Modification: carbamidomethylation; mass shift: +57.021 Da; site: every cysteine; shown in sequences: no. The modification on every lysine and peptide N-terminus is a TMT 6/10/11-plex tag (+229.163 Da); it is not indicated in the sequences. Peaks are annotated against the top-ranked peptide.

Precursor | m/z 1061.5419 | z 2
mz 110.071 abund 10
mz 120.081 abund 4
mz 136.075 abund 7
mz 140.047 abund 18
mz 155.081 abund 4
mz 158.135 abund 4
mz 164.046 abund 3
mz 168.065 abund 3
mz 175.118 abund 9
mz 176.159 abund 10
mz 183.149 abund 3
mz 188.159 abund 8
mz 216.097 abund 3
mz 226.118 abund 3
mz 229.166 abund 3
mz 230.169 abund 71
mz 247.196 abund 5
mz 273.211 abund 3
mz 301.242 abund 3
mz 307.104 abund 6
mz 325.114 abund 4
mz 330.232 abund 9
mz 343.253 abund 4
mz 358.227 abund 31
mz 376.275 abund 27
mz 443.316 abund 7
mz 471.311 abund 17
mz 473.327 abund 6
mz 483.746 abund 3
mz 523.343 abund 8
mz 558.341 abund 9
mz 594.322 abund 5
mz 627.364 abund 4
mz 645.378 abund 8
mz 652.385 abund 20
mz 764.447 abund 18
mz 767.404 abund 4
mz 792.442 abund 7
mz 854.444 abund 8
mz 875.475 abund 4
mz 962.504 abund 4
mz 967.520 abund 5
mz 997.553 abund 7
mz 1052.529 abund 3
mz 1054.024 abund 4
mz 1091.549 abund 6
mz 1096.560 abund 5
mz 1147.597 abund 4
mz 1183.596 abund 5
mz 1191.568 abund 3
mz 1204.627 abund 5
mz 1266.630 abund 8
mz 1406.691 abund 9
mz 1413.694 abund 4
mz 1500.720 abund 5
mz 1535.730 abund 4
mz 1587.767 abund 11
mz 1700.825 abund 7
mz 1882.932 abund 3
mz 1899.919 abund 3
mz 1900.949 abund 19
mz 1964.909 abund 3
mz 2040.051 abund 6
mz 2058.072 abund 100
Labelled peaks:
376.275 y1 +K
523.343 y2 +F
652.385 y3 +E
767.404 y4 +D
854.444 y5 +S
967.520 y6 +I
1096.560 y7 +E
1183.596 y8 +S
358.227 b1 +Q
471.311 b2 +I
558.341 b3 +S
645.378 b4 +S
792.442 b5 +F
1266.630 y9-CH4SO
1413.694 y10-CH4SO
1587.767 y12-CH4SO
627.364 b4-H2O
875.475 b6-CH4SO
962.504 b7-CH4SO
1091.549 b8-CH4SO
1406.691 b11-CH4SO
1535.730 b12-CH4SO
330.232 a1
443.316 a2
764.447 a5
1052.529 precursor-H2O++
120.081 imm. F
230.169 cleaved tag
Proposed peptide: QISSFM[+15.9949]SEISDEFK - very strong
Mods: oxidation on M6 | Monoisotopic mass: 2121.0706 Da | Matched intensity: 52% | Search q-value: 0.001 | From protein: Coatomer subunit gamma (NEMVEDRAFT_v1g186367, A7S6Q5) | Protein positions: 363-376 | Protein's organism: Nematostella vectensis | Order not shown by the fragments: none

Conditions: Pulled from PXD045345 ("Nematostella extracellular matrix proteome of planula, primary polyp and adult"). Material from Nematostella vectensis was analysed. The sample: material: decellularized mesoglea (extracellular matrix). Digest: trypsin. The spectra were recorded on Q Exactive.